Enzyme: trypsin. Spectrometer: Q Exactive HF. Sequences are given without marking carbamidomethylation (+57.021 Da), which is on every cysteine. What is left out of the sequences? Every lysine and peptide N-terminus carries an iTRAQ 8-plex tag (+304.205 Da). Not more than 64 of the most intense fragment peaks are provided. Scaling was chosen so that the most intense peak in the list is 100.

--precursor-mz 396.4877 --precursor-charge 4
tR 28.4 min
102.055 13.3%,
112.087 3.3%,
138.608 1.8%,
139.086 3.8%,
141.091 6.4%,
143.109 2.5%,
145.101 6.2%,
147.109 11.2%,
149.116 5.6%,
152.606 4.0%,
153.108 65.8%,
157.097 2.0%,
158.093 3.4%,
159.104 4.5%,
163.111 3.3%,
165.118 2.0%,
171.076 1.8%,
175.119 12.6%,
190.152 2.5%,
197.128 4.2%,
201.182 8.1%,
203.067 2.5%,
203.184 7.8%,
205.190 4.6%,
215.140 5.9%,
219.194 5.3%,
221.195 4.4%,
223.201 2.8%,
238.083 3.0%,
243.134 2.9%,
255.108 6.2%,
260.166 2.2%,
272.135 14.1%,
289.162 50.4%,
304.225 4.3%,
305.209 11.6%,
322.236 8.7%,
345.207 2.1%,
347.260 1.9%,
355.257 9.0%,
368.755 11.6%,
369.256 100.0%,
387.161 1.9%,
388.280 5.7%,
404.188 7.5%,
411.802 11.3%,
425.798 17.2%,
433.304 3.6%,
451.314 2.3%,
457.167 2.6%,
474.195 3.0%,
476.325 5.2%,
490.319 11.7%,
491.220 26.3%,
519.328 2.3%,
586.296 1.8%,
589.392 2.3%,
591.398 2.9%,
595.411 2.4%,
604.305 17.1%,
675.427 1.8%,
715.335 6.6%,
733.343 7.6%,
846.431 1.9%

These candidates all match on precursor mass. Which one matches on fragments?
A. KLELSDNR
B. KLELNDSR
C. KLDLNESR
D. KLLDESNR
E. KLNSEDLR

The answer is A. In terms of matched b and y ions, the counts are 10 for A, 8 for B, 5 for C, 6 for D and 5 for E.

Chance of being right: 99%
Peaks accounted for: 102.055: Imm-E, 112.087: Imm-R-NH3, 158.093: y(1)-NH3, 175.119: y(1), 203.067: internal-SD, 215.140: internal-LE-CO, 243.134: internal-LE, 272.135: y(2)-NH3, 289.162: y(2), 369.256: b(1)^2, 387.161: y(3)-NH3, 404.188: y(3), 425.798: b(2)^2, 474.195: y(4)-NH3, 490.319: b(3)^2, 491.220: y(4), 586.296: y(5)-H2O, 604.305: y(5), 715.335: y(6)-H2O, 733.343: y(6), 846.431: y(7)